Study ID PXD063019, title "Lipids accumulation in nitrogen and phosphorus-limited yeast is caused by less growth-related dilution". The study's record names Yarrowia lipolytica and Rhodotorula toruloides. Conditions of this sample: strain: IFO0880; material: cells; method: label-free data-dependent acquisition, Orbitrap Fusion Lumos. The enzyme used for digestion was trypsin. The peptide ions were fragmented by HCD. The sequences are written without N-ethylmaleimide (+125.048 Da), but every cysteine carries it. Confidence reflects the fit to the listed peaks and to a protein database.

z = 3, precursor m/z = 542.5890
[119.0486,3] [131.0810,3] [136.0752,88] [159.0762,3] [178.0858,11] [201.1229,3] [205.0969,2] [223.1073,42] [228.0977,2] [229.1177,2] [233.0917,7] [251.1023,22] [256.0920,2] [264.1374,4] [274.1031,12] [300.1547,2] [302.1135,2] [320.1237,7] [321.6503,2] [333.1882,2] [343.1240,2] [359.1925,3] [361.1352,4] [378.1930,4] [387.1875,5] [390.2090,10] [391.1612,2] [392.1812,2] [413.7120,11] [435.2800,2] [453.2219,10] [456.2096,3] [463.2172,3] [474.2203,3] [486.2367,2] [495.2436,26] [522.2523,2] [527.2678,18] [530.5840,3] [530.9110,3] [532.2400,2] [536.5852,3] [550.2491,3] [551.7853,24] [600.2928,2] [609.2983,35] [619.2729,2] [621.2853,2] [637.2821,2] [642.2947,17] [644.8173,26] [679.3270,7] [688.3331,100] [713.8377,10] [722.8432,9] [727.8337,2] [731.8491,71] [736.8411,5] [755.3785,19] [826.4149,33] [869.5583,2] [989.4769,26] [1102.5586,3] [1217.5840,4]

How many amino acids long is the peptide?
The peptide has 15 residues.

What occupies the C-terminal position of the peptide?
The residue is arginine (R).

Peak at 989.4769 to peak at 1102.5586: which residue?
The separation is 113.0817, consistent with leucine or isoleucine (L/I) at residue mass 113.0841.

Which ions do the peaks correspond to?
[(333.1882, "y3 +TGR"), (390.2090, "y4 +G"), (527.2678, "y5 +H"), (264.1374, "y5^2"), (642.2947, "y6 +D"), (321.6503, "y6^2"), (755.3785, "y7 +L"), (378.1930, "y7^2"), (826.4149, "y8 +A"), (413.7120, "y8^2"), (989.4769, "y9 +Y"), (495.2436, "y9^2"), (1102.5586, "y10 +L"), (551.7853, "y10^2"), (1217.5840, "y11 +D"), (609.2983, "y11^2"), (644.8173, "y12^2 +A"), (688.3331, "y13^2 +S"), (731.8491, "y14^2 +S"), (251.1023, "b2 +YS"), (637.2821, "b6"), (486.2367, "y9-H2O^2"), (600.2928, "y11-H2O^2"), (679.3270, "y13-H2O^2"), (722.8432, "y14-H2O^2"), (233.0917, "b2-H2O"), (320.1237, "b3-H2O"), (391.1612, "b4-H2O"), (619.2729, "b6-H2O"), (223.1073, "a2"), (536.5852, "precursor-H2O^3"), (131.0810, "int SA-CO"), (159.0762, "int SA"), (201.1229, "int DL-CO"), (229.1177, "int DL"), (256.0920, "int SAD-H2O"), (274.1031, "int SAD"), (300.1547, "int ADL"), (361.1352, "int SSAD"), (387.1875, "int SADL"), (392.1812, "int DLY"), (463.2172, "int ADLY"), (136.0752, "immonium Y")]

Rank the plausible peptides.
YSSADLYALDHGTGR
Certainty: 99%
Other candidates: -

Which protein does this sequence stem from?
RHTO0S16e04368g1_1 (RHTO0S_16e04368g, A0A061BMD1, Rhodotorula toruloides), residues 59 to 73; the same sequence is also encoded elsewhere (other genes: 1).